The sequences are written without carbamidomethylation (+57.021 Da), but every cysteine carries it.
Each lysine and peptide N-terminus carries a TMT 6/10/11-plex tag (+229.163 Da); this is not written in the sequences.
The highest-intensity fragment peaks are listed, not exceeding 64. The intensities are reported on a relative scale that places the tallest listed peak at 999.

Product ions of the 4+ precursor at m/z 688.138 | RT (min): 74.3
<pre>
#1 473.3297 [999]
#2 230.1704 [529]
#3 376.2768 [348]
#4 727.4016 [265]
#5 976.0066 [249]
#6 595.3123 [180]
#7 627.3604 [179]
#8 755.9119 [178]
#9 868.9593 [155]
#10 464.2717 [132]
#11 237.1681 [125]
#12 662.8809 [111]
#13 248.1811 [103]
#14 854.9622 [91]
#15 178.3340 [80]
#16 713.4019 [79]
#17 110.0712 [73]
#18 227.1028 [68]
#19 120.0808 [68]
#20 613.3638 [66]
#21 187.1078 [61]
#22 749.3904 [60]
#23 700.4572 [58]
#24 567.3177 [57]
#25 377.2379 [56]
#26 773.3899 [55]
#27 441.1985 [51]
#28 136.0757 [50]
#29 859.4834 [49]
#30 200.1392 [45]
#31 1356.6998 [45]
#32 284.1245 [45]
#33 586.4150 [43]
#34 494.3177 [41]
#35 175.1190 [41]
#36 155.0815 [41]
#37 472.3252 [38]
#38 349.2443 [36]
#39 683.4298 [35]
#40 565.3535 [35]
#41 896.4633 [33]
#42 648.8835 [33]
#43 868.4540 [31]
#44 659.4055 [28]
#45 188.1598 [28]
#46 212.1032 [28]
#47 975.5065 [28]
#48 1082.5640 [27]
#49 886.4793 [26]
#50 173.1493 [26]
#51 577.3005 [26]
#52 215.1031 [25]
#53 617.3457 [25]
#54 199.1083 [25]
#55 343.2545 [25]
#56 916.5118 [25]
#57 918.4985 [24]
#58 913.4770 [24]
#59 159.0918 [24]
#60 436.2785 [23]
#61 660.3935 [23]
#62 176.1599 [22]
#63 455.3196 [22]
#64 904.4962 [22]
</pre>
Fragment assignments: 376.2768 = y1, 473.3297 = y2, 237.1681 = y2²⁺, 586.4150 = y3, 700.4572 = y4, 713.4019 = y11²⁺, 377.2379 = b1, 464.2717 = b2, 595.3123 = b3, 749.3904 = b5, 896.4633 = b6, 627.3604 = b7²⁺, 662.8809 = b8²⁺, 727.4016 = b9²⁺, 755.9119 = b10²⁺, 868.9593 = b12²⁺, 918.4985 = b13²⁺, 976.0066 = b14²⁺, 1082.5640 = b16²⁺, 455.3196 = y2-H2O, 683.4298 = y4-NH3, 577.3005 = b3-H2O, 349.2443 = a1, 436.2785 = a2, 567.3177 = a3, 155.0815 = internal-PG, 187.1078 = internal-VD-CO, 199.1083 = internal-PE-CO, 215.1031 = internal-VD, 227.1028 = internal-PE, 284.1245 = internal-EGP, 441.1985 = internal-PEVD, 659.4055 = internal-PGFK, 120.0808 = immonium F, 230.1704 = tag ion
Best candidate: FSMPGFKAEGPEVDVNLPK
Posterior probability: 99%
Runners-up: none in contention
Mods: only the fixed ones
Explained intensity: 79%
Bond coverage: 16 of 18
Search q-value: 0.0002
Protein match: Neuroblast differentiation-associated protein AHNAK (AHNAK, Q09666)
Precursor neutral mass: 2748.523 Da
Order not shown by the fragments: P4-G5, P11-E12

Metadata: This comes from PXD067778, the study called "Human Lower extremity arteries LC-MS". This sample is of Homo sapiens origin. The sample: material: lower extremity artery. The proteins had been digested by trypsin. The peptide ions were fragmented by HCD; the mass spectrometer was TripleTOF 5600.